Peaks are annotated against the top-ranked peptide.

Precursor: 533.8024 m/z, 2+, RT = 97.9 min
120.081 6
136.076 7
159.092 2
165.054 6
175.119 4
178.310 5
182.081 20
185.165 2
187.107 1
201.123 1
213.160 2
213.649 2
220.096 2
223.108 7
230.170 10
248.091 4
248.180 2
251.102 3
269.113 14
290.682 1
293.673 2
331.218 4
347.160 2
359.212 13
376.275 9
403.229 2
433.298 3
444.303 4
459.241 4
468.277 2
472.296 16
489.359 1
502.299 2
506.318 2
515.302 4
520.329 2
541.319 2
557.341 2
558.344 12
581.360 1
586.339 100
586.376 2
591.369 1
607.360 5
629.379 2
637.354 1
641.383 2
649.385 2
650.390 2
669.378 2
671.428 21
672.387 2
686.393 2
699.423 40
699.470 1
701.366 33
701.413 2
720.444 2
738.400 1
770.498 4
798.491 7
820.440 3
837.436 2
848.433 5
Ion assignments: 182.081 (y1 +Y); 269.113 (y2 +S); 359.212 (b1 +(+229.16)-E); 472.296 (b2 +L); 586.339 (b3 +N); 699.423 (b4 +I); 798.491 (b5 +V); 251.102 (y2-H2O); 331.218 (a1); 444.303 (a2); 558.344 (a3); 671.428 (a4); 770.498 (a5); 185.165 (internal-IV-CO); 187.107 (internal-VS); 213.160 (internal-IV); 136.076 (immonium Y); 230.170 (intact tag)
ID: (+229.16)-ELNIVSY - confident, 99%
PTMs: a TMT 6/10/11-plex tag on the N-terminus | Calculated mass: 1065.5909 Da | Precursor mass error: -0.6 ppm | Bonds covered: 6 of 6 | Source protein: Coatomer subunit beta' (Copb2, O55029) | Protein positions: 579-585 | Species: Mus musculus | Neutral mass: 1065.590 Da | Peptide ends: one end was not made by the enzyme | Residues the ladder does not order: none

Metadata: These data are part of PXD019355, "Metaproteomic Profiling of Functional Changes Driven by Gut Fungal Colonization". Organism of origin: Mus musculus. Recorded for this sample: material: jejunal tissue. The peptides come from proteins digested with trypsin. Spectra from Orbitrap Fusion Lumos, fragmentation method HCD.